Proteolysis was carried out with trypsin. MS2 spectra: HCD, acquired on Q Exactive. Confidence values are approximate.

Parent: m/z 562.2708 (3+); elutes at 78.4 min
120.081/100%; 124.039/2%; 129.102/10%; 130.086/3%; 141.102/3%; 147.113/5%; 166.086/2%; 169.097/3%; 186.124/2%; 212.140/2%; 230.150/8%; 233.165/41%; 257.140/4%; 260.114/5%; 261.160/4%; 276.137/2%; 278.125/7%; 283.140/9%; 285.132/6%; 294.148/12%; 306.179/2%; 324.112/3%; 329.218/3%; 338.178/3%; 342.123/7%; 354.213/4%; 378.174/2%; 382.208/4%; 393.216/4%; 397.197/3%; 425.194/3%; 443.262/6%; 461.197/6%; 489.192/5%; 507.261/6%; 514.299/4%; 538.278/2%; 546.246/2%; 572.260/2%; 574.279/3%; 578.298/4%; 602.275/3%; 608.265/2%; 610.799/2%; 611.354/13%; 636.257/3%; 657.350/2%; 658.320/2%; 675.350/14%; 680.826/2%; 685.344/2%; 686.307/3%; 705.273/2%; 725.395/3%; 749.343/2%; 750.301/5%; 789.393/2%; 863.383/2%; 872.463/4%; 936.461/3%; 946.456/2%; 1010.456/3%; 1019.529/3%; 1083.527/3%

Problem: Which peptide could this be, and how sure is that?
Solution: FIGM[Oxidation]HFFNPANVM[Oxidation]K, 99%

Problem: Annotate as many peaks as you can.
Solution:
147.113,y1
294.148,y2
393.216,y3
507.261,y4
578.298,y5
675.350,y6
338.178,y6^2
789.393,y7
936.461,y8
1083.527,y9
610.799,y10^2
261.160,b2
602.275,b5
749.343,b6
1010.456,b8
129.102,y1-H2O
130.086,y1-NH3
230.150,y2-CH4SO
276.137,y2-H2O
329.218,y3-CH4SO
443.262,y4-CH4SO
514.299,y5-CH4SO
611.354,y6-CH4SO
658.320,y6-NH3
306.179,y6-CH4SO^2
725.395,y7-CH4SO
872.463,y8-CH4SO
1019.529,y9-CH4SO
538.278,b5-CH4SO
685.344,b6-CH4SO
946.456,b8-CH4SO
233.165,a2
574.279,a5
141.102,int. PA-CO
169.097,int. PA
257.140,int. HF-CO
283.140,int. NPA
285.132,int. HF
342.123,int. GM[Oxidation]H
382.208,int. PANV
489.192,int. GM[Oxidation]HF
546.246,int. HFFN
120.081,imm F

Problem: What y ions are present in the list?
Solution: y1, y2, y3, y4, y5, y6, y7, y8, y9 and y10.